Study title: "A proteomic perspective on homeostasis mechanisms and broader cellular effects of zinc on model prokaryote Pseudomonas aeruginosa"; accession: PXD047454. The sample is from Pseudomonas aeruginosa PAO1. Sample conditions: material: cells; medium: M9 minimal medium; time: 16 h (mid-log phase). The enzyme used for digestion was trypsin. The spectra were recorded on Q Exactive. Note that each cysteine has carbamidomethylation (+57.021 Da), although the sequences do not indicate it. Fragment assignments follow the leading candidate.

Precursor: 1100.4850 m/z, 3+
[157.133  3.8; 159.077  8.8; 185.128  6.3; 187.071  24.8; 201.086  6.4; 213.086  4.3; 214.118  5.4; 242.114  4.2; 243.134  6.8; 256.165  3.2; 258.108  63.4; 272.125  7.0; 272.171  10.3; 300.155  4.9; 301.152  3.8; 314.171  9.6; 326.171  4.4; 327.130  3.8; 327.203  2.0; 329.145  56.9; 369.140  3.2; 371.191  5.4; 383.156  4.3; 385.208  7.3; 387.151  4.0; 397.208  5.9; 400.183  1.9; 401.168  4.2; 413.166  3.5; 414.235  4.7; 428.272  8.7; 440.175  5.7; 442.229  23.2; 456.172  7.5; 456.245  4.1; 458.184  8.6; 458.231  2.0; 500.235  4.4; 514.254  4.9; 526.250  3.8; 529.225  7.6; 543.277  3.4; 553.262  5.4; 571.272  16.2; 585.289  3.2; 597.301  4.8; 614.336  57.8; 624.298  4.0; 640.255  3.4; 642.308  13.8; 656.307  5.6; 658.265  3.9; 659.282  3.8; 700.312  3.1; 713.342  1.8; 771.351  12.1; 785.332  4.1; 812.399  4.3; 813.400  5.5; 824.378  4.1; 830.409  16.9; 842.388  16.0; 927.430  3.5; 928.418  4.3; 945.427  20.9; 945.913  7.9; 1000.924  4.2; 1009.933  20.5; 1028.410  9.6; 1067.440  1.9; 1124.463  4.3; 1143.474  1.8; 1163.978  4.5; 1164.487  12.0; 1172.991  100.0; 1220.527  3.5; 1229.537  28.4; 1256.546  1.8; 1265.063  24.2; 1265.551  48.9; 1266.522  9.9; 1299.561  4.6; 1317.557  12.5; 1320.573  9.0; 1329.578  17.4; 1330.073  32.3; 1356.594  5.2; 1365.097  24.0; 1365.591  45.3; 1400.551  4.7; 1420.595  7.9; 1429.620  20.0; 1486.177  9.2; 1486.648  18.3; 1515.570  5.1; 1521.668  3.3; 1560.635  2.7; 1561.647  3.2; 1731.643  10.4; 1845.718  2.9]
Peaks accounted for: 272.171 y2 +PR | 428.272 y3 +R | 614.336 y5 +GE | 830.409 y7 +TD | 945.427 y8 +D | 1317.557 y11 +EQD | 659.282 y11++ | 1560.635 y13 +QD | 1009.933 y17++ | 1067.440 y18++ +D | 1124.463 y19++ +N | 1172.991 y20++ +P | 1229.537 y21++ +L | 1265.063 y22++ +A | 1329.578 y23++ +E | 1365.097 y24++ +A | 1429.620 y25++ +E | 1521.668 y27++ +AL | 187.071 b2 +DA | 258.108 b3 +A | 329.145 b4 +A | 442.229 b5 +L | 571.272 b6 +E | 642.308 b7 +A | 771.351 b8 +E | 842.388 b9 +A | 812.399 y7-H2O | 927.430 y8-H2O | 928.418 y8-NH3 | 1299.561 y11-H2O | 1000.924 y17-H2O++ | 1163.978 y20-H2O++ | 1164.487 y20-NH3++ | 1220.527 y21-H2O++ | 1256.546 y22-NH3++ | 1320.573 y23-H2O++ | 1420.595 y25-H2O++ | 553.262 b6-H2O | 624.298 b7-H2O | 824.378 b9-H2O | 159.077 a2 | 301.152 a4 | 414.235 a5 | 543.277 a6 | 157.133 int(AL-CO) | 185.128 int(AL) | 201.086 int(EA) | 214.118 int(AAA) | 243.134 int(LE) | 256.165 int(AAL) | 272.125 int(AEA) | 314.171 int(ALE) | 327.130 int(PND) | 327.203 int(AAAL) | 371.191 int(LEQ) | 385.208 int(AALE) | 401.168 int(EAEA) | 456.172 int(PNDE) | 1330.073 y23++ isotope | 1365.591 y24++ isotope | 1561.647 y13 isotope
Putative peptide: DAAALEAEALPNDESLEQDEQDDTDGERPR [99%]
Elemental formula: C132H207N39O60; Calculated mass: 3298.4345 Da; Explained intensity: 77%; Bonds covered: 19 of 29; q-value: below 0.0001; Source protein: Ribonuclease E (rne, Q9HZM8); Protein's organism: Pseudomonas aeruginosa; Stretches of unproven order: D1-A2, E14-E17, Q18-D19, E20-D22, T24-D25, G26-E27, P29-R30